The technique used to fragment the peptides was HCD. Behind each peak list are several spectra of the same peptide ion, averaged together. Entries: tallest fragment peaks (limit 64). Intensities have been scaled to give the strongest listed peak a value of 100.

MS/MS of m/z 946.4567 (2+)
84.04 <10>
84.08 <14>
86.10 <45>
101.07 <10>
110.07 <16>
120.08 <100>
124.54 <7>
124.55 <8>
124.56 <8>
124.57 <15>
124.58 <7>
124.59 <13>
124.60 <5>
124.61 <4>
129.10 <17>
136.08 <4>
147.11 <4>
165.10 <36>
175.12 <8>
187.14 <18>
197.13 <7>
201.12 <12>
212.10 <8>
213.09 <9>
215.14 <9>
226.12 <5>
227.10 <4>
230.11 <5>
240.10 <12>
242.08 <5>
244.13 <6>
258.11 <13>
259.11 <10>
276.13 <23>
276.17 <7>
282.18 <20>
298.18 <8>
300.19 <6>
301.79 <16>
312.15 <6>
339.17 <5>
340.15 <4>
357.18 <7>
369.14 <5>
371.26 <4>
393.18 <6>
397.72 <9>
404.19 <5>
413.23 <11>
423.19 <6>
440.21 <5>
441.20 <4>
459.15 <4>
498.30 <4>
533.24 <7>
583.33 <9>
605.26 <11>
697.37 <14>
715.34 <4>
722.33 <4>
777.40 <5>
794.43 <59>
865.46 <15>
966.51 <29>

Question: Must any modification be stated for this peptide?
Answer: Yes: phosphorylation on T6.

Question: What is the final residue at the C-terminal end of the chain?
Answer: Arginine [R].

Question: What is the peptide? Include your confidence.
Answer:
1. FQQEVT(ph)ITAPNGLHTR, 98%

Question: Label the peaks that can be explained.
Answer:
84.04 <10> immonium E-H2O
84.08 <14> none
86.10 <45> immonium L/I
101.07 <10> immonium Q
110.07 <16> immonium H
120.08 <100> immonium F
124.54 <7> none
124.55 <8> none
124.56 <8> none
124.57 <15> none
124.58 <7> none
124.59 <13> none
124.60 <5> none
124.61 <4> none
129.10 <17> none
136.08 <4> none
147.11 <4> none
165.10 <36> none
175.12 <8> y1
187.14 <18> IT-CO internal
197.13 <7> IT-H2O internal
201.12 <12> none
212.10 <8> PN internal
213.09 <9> none
215.14 <9> IT internal
226.12 <5> none
227.10 <4> none
230.11 <5> QE-CO internal
240.10 <12> QE-H2O internal
242.08 <5> none
244.13 <6> none
258.11 <13> QE internal
259.11 <10> b2-NH3
276.13 <23> b2
276.17 <7> y2
282.18 <20> none
298.18 <8> none
300.19 <6> none
301.79 <16> none
312.15 <6> none
339.17 <5> QEV-H2O internal
340.15 <4> none
357.18 <7> QEV internal
369.14 <5> none
371.26 <4> none
393.18 <6> none
397.72 <9> none
404.19 <5> b3
413.23 <11> y3
423.19 <6> none
440.21 <5> none
441.20 <4> none
459.15 <4> none
498.30 <4> none
533.24 <7> b4
583.33 <9> y5
605.26 <11> none
697.37 <14> y6
715.34 <4> b6-H3PO4
722.33 <4> none
777.40 <5> y7-NH3
794.43 <59> y7
865.46 <15> y8
966.51 <29> y9

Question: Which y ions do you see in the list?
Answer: y1, y2, y3, y5, y6, y7, y8 and y9.

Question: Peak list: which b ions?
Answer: b2, b3 and b4.

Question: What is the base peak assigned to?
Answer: The m/z 120.08 peak is immonium F, meaning the immonium ion of phenylalanine.

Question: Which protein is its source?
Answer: Phosphocarrier protein HPr (ptsH, P0AA04), residues 2 to 17.